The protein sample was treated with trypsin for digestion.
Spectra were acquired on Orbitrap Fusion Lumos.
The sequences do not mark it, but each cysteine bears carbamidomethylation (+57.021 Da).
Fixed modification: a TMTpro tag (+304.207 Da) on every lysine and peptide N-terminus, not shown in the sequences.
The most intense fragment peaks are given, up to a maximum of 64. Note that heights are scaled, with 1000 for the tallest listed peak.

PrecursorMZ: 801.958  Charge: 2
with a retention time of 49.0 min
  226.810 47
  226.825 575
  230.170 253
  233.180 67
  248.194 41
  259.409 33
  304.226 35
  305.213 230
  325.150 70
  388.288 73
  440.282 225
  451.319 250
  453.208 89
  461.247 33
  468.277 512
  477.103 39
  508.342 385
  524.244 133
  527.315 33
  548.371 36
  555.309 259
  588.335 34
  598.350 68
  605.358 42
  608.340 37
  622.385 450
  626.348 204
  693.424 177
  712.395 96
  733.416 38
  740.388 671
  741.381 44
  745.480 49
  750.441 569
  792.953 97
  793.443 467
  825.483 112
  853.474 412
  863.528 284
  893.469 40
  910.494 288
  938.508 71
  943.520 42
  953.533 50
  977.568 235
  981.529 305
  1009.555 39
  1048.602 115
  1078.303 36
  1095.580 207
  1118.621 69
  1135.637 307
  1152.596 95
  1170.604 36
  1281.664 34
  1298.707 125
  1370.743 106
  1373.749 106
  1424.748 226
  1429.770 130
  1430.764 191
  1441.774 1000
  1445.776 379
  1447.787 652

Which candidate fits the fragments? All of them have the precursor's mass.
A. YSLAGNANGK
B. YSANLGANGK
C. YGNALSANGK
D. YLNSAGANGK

The answer is B. Matching b and y ions: 12 for A, 18 for B, 10 for C and 12 for D.

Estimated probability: 99%
Ions assigned:
cleaved tag 305.213
a(1)+ 440.282
y(1)+ 451.319
b(1)+ 468.277
y(2)+ 508.342
a(2)+ 527.315
b(2)+ 555.309
a(3)+ 598.350
y(3)-NH3+ 605.358
b(3)-H2O+ 608.340
y(3)+ 622.385
b(3)+ 626.348
y(4)+ 693.424
a(4)+ 712.395
y(5)-NH3+ 733.416
b(4)+ 740.388
y(5)+ 750.441
p-H2O++ 792.953
p-NH3++ 793.443
a(5)+ 825.483
b(5)+ 853.474
y(6)+ 863.528
b(6)-NH3+ 893.469
b(6)+ 910.494
a(7)+ 953.533
y(7)+ 977.568
b(7)+ 981.529
y(8)+ 1048.602
b(8)+ 1095.580
y(9)-NH3+ 1118.621
y(9)+ 1135.637
b(9)+ 1152.596